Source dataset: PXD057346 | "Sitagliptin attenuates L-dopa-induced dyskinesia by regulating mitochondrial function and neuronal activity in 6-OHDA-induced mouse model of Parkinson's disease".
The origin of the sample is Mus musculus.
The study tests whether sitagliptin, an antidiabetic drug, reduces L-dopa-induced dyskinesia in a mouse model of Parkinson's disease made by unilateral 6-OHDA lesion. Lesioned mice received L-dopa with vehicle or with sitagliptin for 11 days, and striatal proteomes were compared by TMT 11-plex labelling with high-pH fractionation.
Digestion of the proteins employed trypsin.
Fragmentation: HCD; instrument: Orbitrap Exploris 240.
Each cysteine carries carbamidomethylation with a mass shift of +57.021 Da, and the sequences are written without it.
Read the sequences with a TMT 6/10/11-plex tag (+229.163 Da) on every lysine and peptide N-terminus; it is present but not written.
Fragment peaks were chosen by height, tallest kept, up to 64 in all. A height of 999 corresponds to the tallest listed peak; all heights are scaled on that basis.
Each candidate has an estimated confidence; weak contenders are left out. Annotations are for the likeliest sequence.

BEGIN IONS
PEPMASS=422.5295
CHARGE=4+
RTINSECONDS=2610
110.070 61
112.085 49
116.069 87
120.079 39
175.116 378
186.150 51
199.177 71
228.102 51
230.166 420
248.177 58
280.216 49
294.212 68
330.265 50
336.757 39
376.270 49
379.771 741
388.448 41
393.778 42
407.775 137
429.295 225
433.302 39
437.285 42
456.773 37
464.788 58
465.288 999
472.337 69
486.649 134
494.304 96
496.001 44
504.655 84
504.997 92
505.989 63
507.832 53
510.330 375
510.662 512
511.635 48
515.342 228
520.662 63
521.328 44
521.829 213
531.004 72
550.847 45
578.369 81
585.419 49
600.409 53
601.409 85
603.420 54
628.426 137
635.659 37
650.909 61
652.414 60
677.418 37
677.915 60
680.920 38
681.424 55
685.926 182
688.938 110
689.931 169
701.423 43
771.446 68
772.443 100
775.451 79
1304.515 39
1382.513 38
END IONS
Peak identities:
b4++ 465.288
y4++ 379.771
cleaved tag 230.166
y1+ 175.116
y2-NH3+ 515.342
b5++ 521.829
y3-NH3+ 628.426
b3++ 407.775
y6++ 494.304
b7+++ 504.997
b6++ 578.369
b1++ 294.212
imm(R-NH3) 112.085
y7++ 550.847
y5++ 437.285
b4-NH3++ 456.773
Peptide call: KLNDLIKR [99%]
PTMs: only the fixed ones; Formula: C68[13C]12H142N17[15N]3O18; Calculated monoisotopic mass: 1686.1125 Da; Error: -13.9 ppm; Explained intensity: 49%; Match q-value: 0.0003; Stretches of unproven order: none